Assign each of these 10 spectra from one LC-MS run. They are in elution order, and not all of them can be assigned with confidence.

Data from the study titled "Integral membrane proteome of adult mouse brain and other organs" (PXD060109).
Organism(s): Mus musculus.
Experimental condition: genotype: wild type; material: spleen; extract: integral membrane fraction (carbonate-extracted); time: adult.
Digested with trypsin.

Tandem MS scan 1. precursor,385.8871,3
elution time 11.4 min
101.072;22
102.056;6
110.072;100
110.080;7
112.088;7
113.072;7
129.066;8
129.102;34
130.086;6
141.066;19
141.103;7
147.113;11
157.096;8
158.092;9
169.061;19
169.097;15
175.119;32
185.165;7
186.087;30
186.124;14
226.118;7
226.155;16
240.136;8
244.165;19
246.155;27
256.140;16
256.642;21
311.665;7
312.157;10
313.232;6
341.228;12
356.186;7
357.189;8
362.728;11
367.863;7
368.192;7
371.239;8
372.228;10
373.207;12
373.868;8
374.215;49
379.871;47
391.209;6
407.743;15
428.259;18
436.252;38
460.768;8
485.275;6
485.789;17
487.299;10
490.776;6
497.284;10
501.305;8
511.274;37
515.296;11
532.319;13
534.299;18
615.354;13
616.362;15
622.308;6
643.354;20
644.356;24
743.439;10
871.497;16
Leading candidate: ANVGAGK[+57.0215]KPKE (prob. 0.70)
Identified fragments: E immonium (102.056); a2 (158.092); b2-NH3 (169.061); b2 (186.087); y3-NH3 (356.186); int GK[+57.0215]K (371.239); y6++ (372.228); y3 (373.207); y7++ (407.743); y8++ (436.252); y9++ (485.789); y4 (501.305); y10-NH3++ (534.299); y6 (743.439); y8 (871.497)

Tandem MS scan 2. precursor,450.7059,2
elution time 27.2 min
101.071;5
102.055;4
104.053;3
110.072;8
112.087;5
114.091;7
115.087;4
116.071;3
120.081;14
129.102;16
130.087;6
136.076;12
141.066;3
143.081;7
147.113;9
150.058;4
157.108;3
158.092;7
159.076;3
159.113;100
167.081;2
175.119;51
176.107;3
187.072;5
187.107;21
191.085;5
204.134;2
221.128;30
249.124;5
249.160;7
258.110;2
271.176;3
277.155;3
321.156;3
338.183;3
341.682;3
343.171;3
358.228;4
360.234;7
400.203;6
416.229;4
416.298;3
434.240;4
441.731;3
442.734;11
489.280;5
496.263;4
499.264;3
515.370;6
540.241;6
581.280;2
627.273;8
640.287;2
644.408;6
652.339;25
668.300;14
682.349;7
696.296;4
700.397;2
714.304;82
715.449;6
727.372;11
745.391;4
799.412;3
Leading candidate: SVSSS[+27.9949]SYR (prob. 0.45); SVSSSS[+27.9949]YR (prob. 0.40)
Protein's organism: Mus musculus
Identified fragments for the first candidate: R-NH3 immonium (112.087); Y immonium (136.076); y1-H2O (157.108); y1-NH3 (158.092); a2 (159.113); y1 (175.119); b2 (187.107); y2-NH3 (321.156); y2 (338.183); y4 (540.241); y5 (627.273); y6-H2O (696.296); y6 (714.304)

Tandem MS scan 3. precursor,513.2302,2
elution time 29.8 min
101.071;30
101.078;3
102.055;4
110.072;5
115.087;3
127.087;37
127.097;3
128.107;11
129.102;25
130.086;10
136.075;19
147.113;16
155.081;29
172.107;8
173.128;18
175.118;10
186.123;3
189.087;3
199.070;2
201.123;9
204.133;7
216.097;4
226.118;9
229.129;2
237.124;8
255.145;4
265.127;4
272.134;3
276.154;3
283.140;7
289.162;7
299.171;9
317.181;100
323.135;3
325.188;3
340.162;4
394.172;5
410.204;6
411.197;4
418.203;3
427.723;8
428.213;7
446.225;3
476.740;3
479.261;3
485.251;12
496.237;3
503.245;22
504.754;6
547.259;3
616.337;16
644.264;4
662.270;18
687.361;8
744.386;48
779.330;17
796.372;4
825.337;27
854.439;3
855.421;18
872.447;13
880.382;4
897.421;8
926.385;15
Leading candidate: VTYS[+27.9949]EENR (prob. 0.90)
Calculated mass: 1024.4462 Da
Intensity explained: 19%
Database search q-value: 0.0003
Protein's organism: Mus musculus
Residues the ladder does not order: S4-E5
Identified fragments: E immonium (102.055); Y immonium (136.075); a2 (173.128); y1 (175.118); b2 (201.123); y2-NH3 (272.134); y2 (289.162); y3 (418.203); y5-H2O (644.264); y5 (662.270); y6 (825.337); y7 (926.385)

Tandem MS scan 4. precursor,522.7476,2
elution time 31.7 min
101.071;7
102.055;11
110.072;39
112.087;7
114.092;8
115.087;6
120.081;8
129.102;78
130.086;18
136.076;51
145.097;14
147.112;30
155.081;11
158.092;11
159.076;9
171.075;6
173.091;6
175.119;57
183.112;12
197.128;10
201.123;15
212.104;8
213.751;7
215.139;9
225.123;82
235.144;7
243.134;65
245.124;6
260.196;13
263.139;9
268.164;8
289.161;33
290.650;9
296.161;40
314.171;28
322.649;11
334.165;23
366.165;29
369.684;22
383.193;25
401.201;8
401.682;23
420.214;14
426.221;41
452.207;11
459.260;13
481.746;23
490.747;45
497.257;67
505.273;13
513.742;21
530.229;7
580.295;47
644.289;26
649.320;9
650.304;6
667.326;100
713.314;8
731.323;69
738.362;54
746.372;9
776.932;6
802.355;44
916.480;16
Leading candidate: [+27.9949]-ITASM[+15.9949]AHNR (prob. 0.90)
Calculated mass: 1043.4818 Da
Intensity explained: 73%
Protein's organism: Mus musculus
Residues the ladder does not order: none
Identified fragments: H immonium (110.072); R-NH3 immonium (112.087); a1 (114.092); int TA-CO (145.097); int TA-H2O (155.081); y1-NH3 (158.092); int AS (159.076); int TA (173.091); y1 (175.119); a2 (215.139); b2-H2O (225.123); b2 (243.134); y2 (289.161); y5-CH4SO++ (290.650); b3-H2O (296.161); b3 (314.171); y5++ (322.649); y6-CH4SO++ (334.165); y6++ (366.165); y7-CH4SO++ (369.684); b4-H2O (383.193); b4 (401.201); y7++ (401.682); y3 (426.221); y8++ (452.207); parent-CH4SO++ (490.747); y4 (497.257); parent-H2O++ (513.742); b5-H2O (530.229); y5-CH4SO (580.295); y5 (644.289); y6-CH4SO (667.326); y6-H2O (713.314); y6 (731.323); y7-CH4SO (738.362); y7 (802.355)

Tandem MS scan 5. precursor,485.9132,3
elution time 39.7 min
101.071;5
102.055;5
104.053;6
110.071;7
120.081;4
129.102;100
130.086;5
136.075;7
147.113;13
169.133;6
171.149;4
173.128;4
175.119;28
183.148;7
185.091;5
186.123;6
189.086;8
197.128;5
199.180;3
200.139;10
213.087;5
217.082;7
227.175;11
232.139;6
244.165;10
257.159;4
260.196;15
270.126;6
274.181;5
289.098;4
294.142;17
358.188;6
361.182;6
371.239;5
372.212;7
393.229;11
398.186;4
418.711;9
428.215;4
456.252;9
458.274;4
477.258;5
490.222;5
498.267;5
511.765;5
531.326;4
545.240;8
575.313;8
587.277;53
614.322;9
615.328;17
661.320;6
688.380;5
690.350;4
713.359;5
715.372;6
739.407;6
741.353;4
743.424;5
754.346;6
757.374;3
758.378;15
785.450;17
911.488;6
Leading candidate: [+27.9949]-MKQEPVKPEEGR (prob. 0.80)
Identified fragments: Q immonium (101.071); E immonium (102.055); M immonium (104.053); y1 (175.119); y2 (232.139); b2-H2O (270.126); y5++ (294.142); y6++ (358.188); y3 (361.182); b3-H2O (398.186); y8++ (456.252); y4 (490.222); y9-H2O++ (511.765); b4 (545.240); y5 (587.277); a6 (713.359); y6 (715.372); b6 (741.353); y8 (911.488)

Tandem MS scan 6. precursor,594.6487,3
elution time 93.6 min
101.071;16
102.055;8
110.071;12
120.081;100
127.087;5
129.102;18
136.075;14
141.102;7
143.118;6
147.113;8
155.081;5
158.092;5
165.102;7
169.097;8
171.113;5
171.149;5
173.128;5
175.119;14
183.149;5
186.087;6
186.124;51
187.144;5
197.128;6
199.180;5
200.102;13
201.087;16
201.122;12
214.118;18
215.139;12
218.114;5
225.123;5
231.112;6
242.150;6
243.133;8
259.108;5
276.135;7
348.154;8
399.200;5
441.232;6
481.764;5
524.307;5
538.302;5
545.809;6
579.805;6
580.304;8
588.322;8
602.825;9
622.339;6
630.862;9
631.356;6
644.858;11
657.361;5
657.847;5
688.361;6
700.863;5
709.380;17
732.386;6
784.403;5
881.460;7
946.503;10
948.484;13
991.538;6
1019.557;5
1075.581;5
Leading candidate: NVNAGGHK[+57.0215]LGLGLEFQA (prob. 0.35); NVNAGGH[+57.0215]KLGLGLEFQA (prob. 0.30)
Identified fragments for the first candidate: Q immonium (101.071); E immonium (102.055); H immonium (110.071); F immonium (120.081); int LG-CO (143.118); int NA-CO (158.092); int LG (171.113); int NA (186.087); a2 (186.124); y2-H2O (200.102); y2-NH3 (201.087); b2 (214.118); int LE-CO (215.139); y2 (218.114); int LE-H2O (225.123); int LE (243.133); int FQ (276.135); y3-NH3 (348.154); b4 (399.200); b12-NH3++ (579.805); b12-NH3++ iso1 (580.304); b12++ (588.322); b13++ (644.858); b14-NH3++ (700.863); b14++ (709.380); b9 (948.484)

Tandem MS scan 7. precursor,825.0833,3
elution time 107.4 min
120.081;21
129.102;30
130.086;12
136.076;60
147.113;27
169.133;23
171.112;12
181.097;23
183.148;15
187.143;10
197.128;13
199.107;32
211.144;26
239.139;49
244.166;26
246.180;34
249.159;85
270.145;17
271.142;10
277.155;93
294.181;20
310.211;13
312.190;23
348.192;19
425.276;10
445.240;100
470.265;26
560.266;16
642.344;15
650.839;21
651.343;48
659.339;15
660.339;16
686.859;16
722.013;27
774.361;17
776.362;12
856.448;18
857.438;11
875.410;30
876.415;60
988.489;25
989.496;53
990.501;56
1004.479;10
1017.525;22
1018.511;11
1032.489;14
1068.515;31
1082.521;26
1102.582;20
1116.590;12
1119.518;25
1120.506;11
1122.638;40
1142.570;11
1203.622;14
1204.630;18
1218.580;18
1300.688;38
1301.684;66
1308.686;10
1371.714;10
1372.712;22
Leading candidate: IPVPEDK[+27.9949]YTALVDQEEKEDVK (prob. 0.40); IPVPEDKYT[+27.9949]ALVDQEEKEDVK (prob. 0.30); [+27.9949]-IPVPEDKYTALVDQEEKEDVK (prob. 0.15)
Protein's organism: Mus musculus
Identified fragments for the first candidate: y1-H2O (129.102); y1-NH3 (130.086); Y immonium (136.076); y1 (147.113); a2 (183.148); b2 (211.144); y2 (246.180); int PVP (294.181); b3 (310.211); y9++ (560.266); b6 (651.343); y18+++ (722.013); y7 (876.415); y8 (1004.479); y18++ (1082.521); y9 (1119.518); b10 (1142.570); y10 (1218.580)

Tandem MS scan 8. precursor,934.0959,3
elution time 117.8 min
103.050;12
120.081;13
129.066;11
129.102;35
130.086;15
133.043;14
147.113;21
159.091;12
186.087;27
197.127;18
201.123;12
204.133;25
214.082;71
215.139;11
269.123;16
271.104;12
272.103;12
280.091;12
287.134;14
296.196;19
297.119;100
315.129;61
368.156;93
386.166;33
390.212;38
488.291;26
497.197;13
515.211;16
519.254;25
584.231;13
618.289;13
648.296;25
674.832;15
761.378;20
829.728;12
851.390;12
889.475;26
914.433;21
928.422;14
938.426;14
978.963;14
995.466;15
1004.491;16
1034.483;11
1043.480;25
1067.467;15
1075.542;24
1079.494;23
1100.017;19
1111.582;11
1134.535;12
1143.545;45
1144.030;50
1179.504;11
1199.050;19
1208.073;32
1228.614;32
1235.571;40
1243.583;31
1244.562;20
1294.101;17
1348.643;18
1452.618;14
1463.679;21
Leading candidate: [+27.9949]-GQTAESLEEHNLDIC[+57.0215]ADKIEEWGK (prob. 0.85)
Calculated mass: 2799.2658 Da
Intensity explained: 75%
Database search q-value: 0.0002
Protein's organism: Mus musculus
Residues the ladder does not order: G1-Q2, H10-L12
Identified fragments: y1-H2O (129.102); y1-NH3 (130.086); C(cam) immonium (133.043); y1 (147.113); W immonium (159.091); a2 (186.087); int SL (201.123); y2 (204.133); b2 (214.082); a3 (287.134); b3-H2O (297.119); b3 (315.129); b4-H2O (368.156); b4 (386.166); y3 (390.212); b5-H2O (497.197); b5 (515.211); y4 (519.254); b6-H2O (584.231); y10++ (618.289); y5 (648.296); y11++ (674.832); y6 (761.378); y7 (889.475); y15++ (914.433); parent-NH3+++ (928.422); y16++ (978.963); y8 (1004.491); y17-H2O++ (1034.483); y17++ (1043.480); y9 (1075.542); y18++ (1100.017); y19-H2O++ (1134.535); y19++ (1143.545); y20-H2O++ (1199.050); y20++ (1208.073); y10 (1235.571); y21++ (1243.583); y22++ (1294.101); y11 (1348.643); b13 (1452.618); y12 (1463.679)

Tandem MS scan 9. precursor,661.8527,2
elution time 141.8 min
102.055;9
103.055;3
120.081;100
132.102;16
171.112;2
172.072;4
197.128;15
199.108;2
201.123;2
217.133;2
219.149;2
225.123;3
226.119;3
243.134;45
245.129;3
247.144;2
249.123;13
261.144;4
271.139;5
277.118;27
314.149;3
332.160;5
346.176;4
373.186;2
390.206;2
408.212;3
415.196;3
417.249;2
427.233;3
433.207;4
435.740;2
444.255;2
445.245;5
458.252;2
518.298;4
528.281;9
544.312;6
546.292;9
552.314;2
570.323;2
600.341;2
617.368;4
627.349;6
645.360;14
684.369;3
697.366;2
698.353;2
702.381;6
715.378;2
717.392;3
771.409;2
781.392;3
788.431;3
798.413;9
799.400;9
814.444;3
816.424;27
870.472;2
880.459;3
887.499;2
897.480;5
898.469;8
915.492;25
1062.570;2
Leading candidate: TPFSLVGNVFEL (prob. 0.99)
Calculated mass: 1321.6918 Da
Intensity explained: 87%
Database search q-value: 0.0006
Protein's organism: Mus musculus
Residues the ladder does not order: T1-P2
Identified fragments: E immonium (102.055); F immonium (120.081); y1 (132.102); a2 (171.112); int GN (172.072); b2 (199.108); int SL (201.123); int PF-CO (217.133); int VF-CO (219.149); y2-H2O (243.134); int PF (245.129); int VF (247.144); int FE-CO (249.123); y2 (261.144); int VGN (271.139); int FE (277.118); int PFS-H2O (314.149); int PFS (332.160); b3 (346.176); y3-H2O (390.206); y3 (408.212); b4-H2O (415.196); b4 (433.207); int PFSL (445.245); a5 (518.298); b5-H2O (528.281); int PFSLV (544.312); b5 (546.292); a6 (617.368); b6-H2O (627.349); b6 (645.360); b7-H2O (684.369); b7 (702.381); a8 (788.431); b8-H2O (798.413); b8-NH3 (799.400); b8 (816.424); a9 (887.499); b9-H2O (897.480); b9-NH3 (898.469); b9 (915.492); b10 (1062.570)

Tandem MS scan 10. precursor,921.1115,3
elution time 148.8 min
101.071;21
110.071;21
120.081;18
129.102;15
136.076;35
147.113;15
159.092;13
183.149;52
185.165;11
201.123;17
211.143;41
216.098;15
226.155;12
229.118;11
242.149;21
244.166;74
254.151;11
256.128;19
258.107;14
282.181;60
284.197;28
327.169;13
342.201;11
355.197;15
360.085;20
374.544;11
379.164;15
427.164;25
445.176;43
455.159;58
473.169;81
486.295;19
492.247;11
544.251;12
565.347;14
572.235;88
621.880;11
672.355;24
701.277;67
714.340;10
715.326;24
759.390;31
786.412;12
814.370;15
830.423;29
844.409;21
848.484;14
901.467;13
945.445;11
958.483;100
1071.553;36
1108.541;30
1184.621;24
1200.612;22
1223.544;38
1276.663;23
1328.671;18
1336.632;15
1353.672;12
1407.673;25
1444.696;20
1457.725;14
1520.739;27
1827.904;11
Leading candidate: C[+39.9949]ESLVEIYSQLQQEIGAASGELEPK (prob. 0.70)
Identified fragments: Q immonium (101.071); y1-H2O (129.102); Y immonium (136.076); y1 (147.113); int SL (201.123); int SQ (216.098); y2-H2O (226.155); int VE (229.118); int QL (242.149); y2 (244.166); int QE (258.107); int LVE (342.201); y3-H2O (355.197); b3 (360.085); int YSQ (379.164); a4 (445.176); b4-H2O (455.159); b4 (473.169); y4 (486.295); int IYSQ (492.247); b5 (572.235); y6 (672.355); b6 (701.277); y7 (759.390); b7 (814.370); y8 (830.423); y9 (901.467); y10 (958.483); y11 (1071.553); y12 (1200.612); y13 (1328.671)